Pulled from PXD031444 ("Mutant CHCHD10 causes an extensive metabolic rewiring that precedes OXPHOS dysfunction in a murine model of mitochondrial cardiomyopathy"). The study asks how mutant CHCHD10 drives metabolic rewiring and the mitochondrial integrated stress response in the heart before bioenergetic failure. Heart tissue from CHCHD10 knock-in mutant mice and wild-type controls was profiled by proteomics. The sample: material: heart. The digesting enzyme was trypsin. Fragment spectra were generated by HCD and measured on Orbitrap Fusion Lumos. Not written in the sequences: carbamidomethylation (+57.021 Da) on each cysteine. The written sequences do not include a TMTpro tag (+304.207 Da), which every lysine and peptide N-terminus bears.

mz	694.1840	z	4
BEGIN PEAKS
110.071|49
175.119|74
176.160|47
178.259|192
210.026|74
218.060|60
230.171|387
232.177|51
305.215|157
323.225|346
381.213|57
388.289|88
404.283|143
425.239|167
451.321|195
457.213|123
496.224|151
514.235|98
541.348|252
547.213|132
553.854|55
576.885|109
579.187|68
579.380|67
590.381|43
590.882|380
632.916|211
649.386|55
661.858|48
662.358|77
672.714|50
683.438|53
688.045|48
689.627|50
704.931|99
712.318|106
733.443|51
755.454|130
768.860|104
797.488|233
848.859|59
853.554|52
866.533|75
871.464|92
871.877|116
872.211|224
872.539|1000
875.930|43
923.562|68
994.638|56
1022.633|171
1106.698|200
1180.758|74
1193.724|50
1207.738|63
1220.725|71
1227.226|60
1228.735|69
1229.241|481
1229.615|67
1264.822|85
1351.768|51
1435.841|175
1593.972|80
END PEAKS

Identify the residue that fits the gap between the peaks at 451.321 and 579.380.
Spacing 128.059 -> glutamine (Q), residue mass 128.059.

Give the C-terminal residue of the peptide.
Lysine, K.

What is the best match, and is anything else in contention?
{"VGSTKVPMTPGVKQK": "99%"}

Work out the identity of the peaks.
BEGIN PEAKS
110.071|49 unassigned
175.119|74 unassigned
176.160|47 unassigned
178.259|192 unassigned
210.026|74 unassigned
218.060|60 unassigned
230.171|387 unassigned
232.177|51 unassigned
305.215|157 tag ion
323.225|346 unassigned
381.213|57 unassigned
388.289|88 unassigned
404.283|143 b1
425.239|167 unassigned
451.321|195 y1
457.213|123 unassigned
496.224|151 unassigned
514.235|98 unassigned
541.348|252 b5++
547.213|132 unassigned
553.854|55 unassigned
576.885|109 unassigned
579.187|68 unassigned
579.380|67 y2
590.381|43 unassigned
590.882|380 b6++
632.916|211 y6++
649.386|55 b4
661.858|48 unassigned
662.358|77 unassigned
672.714|50 unassigned
683.438|53 y7++
688.045|48 unassigned
689.627|50 unassigned
704.931|99 b8++
712.318|106 unassigned
733.443|51 unassigned
755.454|130 b9++
768.860|104 unassigned
797.488|233 y9++
848.859|59 unassigned
853.554|52 unassigned
866.533|75 unassigned
871.464|92 unassigned
871.877|116 unassigned
872.211|224 unassigned
872.539|1000 unassigned
875.930|43 unassigned
923.562|68 unassigned
994.638|56 unassigned
1022.633|171 unassigned
1106.698|200 unassigned
1180.758|74 b6
1193.724|50 unassigned
1207.738|63 unassigned
1220.725|71 unassigned
1227.226|60 unassigned
1228.735|69 unassigned
1229.241|481 unassigned
1229.615|67 unassigned
1264.822|85 y6
1351.768|51 unassigned
1435.841|175 unassigned
1593.972|80 y9
END PEAKS

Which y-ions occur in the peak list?
y1, y2, y6, y7 and y9.

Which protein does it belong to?
Sarcoplasmic/endoplasmic reticulum calcium ATPase 2 (Atp2a2, O55143), residues 529 to 543.

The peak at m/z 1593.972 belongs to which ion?
The ion at m/z 1593.972 is y9, corresponding to the last 9 residues (PMTPGVKQK), charge 1+.